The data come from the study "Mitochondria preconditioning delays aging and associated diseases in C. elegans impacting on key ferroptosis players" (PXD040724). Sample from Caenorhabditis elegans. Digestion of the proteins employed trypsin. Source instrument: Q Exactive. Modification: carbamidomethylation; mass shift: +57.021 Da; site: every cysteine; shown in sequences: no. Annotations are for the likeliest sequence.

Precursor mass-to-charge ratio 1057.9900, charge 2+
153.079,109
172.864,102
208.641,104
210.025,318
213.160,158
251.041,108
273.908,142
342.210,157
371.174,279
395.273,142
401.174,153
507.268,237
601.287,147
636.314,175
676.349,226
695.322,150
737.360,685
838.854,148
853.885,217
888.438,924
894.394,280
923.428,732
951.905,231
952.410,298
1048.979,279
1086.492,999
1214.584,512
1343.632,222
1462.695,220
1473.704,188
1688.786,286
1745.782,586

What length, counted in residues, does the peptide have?
It contains 17 residues.

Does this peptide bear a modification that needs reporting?
No reportable modification.

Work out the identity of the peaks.
507.268 = y4, 636.314 = y5 +E, 737.360 = y6 +T, 923.428 = y7 +W, 1086.492 = y8 +Y, 1214.584 = y9 +K, 1343.632 = y10 +E, 894.394 = y14^2, 951.905 = y15^2 +D, 213.160 = b2 +VL, 1048.979 = prec-H2O^2, 952.410 = y15^2 M+1

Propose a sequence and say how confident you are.
VLDGEEEEKYWTEFNAR
ID confidence: firm

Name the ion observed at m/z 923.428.
At m/z 923.428: y7, corresponding to the last 7 residues (WTEFNAR), charge 1+.

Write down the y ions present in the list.
y4, y5, y6, y7, y8, y9, y10, y14 and y15.

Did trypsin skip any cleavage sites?
1, namely after K9.